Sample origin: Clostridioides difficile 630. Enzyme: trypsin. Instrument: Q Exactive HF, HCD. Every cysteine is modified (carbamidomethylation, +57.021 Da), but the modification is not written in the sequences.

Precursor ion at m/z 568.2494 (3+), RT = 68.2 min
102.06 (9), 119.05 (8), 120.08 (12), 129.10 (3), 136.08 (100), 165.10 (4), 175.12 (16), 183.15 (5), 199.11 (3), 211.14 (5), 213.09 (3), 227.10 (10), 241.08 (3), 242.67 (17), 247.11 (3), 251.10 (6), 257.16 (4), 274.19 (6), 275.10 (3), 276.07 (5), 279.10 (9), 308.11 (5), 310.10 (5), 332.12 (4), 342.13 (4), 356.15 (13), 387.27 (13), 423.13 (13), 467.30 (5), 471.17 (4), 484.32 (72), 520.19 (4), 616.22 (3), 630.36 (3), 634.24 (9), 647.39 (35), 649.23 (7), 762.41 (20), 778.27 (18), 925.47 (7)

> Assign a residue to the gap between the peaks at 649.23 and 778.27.
The distance between the peaks is 129.04, which fits the residue mass of glutamate (E), 129.04.

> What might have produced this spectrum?
FCDPEEYDYPLVR (very high)

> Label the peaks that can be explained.
ion	m/z
E immonium	102.06
F immonium	120.08
Y immonium	136.08
y1	175.12
internal PL-28	183.15
internal PE-28	199.11
internal PL	211.14
internal DP	213.09
internal PE	227.10
y4^2	242.67
internal YD-28	251.10
y2-17	257.16
y2	274.19
internal CD	276.07
internal YD	279.10
b2	308.11
internal DPE	342.13
internal PEE	356.15
y3	387.27
b3	423.13
y4-17	467.30
internal DPEE	471.17
y4	484.32
b4	520.19
y5-17	630.36
internal PEEYD	634.24
y5	647.39
b5	649.23
y6	762.41
b6	778.27
y7	925.47

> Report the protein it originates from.
(R)-2-hydroxyisocaproyl-CoA dehydratase beta subunit (hadC, Q5U923), residues 324 to 336.

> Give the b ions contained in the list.
b2, b3, b4, b5 and b6.

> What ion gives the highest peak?
m/z: 136.08 | Ion: Y immonium | Description: the immonium ion of tyrosine

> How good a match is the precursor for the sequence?
Theoretical m/z 568.2521; mass error -4.8 ppm.